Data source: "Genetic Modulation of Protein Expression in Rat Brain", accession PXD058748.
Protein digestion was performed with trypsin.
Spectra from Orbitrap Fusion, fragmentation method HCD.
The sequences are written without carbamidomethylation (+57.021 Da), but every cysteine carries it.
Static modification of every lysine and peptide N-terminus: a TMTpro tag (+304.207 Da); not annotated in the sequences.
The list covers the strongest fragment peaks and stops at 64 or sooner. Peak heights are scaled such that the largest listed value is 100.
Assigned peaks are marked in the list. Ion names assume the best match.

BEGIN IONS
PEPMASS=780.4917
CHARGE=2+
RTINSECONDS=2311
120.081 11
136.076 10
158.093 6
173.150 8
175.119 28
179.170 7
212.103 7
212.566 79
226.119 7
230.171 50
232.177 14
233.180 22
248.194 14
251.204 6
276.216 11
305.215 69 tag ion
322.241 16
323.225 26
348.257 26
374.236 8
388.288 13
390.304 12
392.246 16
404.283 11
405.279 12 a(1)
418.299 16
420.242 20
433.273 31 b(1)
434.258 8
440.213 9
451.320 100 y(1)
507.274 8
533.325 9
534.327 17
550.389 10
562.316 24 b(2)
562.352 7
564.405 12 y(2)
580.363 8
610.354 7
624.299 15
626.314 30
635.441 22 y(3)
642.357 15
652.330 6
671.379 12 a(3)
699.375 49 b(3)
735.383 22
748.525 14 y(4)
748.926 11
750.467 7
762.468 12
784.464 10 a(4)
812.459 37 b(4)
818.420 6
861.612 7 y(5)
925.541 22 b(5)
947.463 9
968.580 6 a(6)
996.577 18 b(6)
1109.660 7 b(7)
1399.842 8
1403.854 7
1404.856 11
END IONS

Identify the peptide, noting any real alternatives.
QEHLLALK (very strong)

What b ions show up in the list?
b1, b2, b3, b4, b5, b6 and b7.